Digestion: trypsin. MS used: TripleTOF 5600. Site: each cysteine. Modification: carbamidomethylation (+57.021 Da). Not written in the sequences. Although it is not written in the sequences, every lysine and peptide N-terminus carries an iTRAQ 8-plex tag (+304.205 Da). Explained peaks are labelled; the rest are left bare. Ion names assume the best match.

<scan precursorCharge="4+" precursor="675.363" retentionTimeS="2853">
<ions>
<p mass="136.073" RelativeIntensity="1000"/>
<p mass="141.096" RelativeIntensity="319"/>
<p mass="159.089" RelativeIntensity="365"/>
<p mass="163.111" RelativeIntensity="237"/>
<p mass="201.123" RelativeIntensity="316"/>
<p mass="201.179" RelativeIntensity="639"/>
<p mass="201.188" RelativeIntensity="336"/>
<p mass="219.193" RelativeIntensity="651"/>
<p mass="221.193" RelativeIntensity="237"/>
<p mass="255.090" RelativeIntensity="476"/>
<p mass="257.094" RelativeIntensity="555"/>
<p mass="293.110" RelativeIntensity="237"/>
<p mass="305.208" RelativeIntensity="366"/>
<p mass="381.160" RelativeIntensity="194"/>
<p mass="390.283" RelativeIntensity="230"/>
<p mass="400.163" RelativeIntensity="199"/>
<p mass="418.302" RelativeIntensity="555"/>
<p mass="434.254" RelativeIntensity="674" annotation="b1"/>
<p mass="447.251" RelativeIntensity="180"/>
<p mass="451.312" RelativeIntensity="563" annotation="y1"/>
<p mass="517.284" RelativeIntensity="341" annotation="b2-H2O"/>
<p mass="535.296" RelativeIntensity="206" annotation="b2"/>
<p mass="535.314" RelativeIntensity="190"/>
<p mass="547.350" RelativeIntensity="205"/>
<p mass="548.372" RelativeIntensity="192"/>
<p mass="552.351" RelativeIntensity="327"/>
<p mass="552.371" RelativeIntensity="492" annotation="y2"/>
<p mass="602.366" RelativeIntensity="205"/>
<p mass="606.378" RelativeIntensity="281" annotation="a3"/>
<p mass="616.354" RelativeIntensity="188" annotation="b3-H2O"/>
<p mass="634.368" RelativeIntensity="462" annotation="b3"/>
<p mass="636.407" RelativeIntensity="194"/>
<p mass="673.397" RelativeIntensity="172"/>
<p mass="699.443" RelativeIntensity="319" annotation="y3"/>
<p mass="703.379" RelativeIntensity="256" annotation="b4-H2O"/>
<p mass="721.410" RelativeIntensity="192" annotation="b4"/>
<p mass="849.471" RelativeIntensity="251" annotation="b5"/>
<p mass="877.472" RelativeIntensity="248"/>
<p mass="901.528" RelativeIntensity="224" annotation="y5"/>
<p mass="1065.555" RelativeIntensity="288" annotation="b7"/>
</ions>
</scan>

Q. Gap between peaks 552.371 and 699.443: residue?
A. The two peaks differ by 147.072; this matches phenylalanine (F), residue mass 147.068.

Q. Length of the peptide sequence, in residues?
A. The peptide is 18 residues long.

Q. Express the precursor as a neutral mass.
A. A neutral mass of 2697.423 Da follows from (m/z − 1.00728) × 4.

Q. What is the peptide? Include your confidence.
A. ETVSQTDYEVDLITTFTK (prob. 0.99)

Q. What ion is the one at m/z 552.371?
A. At m/z 552.371 the ion is y2, which denotes the last 2 residues (TK), charge 1+.

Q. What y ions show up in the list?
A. y1, y2, y3 and y5.

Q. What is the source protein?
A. Thylakoid lumenal 29 kDa protein, chloroplastic (Ahy_B07g086175, A0A444Y967), residues 310 to 327 (not unique: other genes encoding it, 1).